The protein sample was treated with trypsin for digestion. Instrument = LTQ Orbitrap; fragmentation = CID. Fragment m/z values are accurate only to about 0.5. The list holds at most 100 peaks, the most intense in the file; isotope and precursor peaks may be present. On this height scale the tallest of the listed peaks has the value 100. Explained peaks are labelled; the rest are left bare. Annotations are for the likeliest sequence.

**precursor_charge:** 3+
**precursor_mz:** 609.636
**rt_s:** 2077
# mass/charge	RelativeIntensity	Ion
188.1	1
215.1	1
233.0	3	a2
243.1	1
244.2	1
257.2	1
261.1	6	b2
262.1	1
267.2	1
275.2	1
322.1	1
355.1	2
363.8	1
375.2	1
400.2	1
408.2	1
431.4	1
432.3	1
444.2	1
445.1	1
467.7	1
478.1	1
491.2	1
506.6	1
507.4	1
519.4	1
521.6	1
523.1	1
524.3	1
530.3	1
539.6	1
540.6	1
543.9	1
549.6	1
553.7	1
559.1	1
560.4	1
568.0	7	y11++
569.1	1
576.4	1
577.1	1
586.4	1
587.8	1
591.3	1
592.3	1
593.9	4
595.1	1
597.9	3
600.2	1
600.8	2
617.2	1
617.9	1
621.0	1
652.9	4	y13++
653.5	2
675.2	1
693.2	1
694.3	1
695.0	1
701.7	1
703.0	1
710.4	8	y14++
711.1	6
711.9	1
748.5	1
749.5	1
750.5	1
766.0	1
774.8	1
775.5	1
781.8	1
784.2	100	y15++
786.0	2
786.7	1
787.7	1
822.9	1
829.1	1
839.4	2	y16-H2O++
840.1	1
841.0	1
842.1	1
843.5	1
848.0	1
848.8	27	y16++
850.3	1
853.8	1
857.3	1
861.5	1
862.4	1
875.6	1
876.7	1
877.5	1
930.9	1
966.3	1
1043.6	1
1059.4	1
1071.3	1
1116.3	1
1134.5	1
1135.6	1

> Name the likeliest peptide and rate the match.
MEFDAVGTDLGSISEKK [high]

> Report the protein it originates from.
Cyclodeaminase/cyclohydrolase family protein (fchA, A0A1F2PCK9, Acetobacterium wieringae), residues 1 to 17.

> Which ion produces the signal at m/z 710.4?
m/z 710.4 is due to y14++, that is, the last 14 residues (DAVGTDLGSISEKK), charge 2+.

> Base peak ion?
m/z 784.2 is assigned as y15++, that is, the last 15 residues (FDAVGTDLGSISEKK), charge 2+.

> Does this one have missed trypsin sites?
1 skipped, after K16.